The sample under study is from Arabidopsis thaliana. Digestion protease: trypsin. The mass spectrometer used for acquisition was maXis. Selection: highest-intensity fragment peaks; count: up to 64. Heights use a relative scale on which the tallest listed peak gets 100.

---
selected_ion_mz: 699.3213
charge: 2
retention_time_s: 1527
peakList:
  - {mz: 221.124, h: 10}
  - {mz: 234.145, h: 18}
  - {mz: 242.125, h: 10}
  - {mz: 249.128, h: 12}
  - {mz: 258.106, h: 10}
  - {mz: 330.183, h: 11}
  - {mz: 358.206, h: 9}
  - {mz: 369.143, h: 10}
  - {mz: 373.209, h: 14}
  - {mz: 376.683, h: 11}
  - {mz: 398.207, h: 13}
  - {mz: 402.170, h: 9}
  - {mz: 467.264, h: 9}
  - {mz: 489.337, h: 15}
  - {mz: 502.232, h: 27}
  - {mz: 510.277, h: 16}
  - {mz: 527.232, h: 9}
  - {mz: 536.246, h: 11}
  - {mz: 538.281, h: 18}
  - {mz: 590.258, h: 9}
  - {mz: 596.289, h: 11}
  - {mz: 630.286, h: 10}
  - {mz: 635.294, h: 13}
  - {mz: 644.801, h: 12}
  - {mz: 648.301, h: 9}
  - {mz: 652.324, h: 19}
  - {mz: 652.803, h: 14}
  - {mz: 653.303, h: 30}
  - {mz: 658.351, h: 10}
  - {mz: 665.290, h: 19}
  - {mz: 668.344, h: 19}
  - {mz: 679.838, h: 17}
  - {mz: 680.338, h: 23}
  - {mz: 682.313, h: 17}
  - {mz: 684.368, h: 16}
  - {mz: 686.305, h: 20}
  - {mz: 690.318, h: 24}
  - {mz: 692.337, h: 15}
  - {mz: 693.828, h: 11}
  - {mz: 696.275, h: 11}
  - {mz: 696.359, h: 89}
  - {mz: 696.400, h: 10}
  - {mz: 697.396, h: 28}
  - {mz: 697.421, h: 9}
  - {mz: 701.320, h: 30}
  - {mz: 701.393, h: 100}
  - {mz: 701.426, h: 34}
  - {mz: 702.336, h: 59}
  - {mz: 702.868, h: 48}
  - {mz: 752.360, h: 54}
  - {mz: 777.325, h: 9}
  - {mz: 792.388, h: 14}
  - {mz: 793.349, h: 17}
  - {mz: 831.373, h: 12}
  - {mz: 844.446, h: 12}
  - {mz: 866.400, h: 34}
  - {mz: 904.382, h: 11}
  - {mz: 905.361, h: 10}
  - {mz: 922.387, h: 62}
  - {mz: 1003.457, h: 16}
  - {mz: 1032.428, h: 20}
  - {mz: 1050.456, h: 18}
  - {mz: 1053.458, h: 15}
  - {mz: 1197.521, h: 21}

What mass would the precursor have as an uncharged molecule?
A neutral mass of 1396.628 Da follows from (m/z − 1.00728) × 2.

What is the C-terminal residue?
Lysine, i.e. K.

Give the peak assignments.
y_2 = 234.145, b_3-H2O = 330.183, y_5 = 536.246, y_10-H2O(2+) = 590.258, y_6 = 665.290, prec-H2O(2+) = 690.318, y_7 = 793.349, y_8-H2O = 904.382, y_8-NH3 = 905.361, y_8 = 922.387, y_9-H2O = 1032.428, y_9 = 1050.456, y_10 = 1197.521

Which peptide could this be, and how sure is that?
VTFQEQENGMSK
Confidence: 99%

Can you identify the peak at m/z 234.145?
Ion: y_2. m/z: 234.145. Corresponds to the last 2 residues (SK), charge 1+.

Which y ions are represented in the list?
y2, y5, y6, y7, y8, y9 and y10.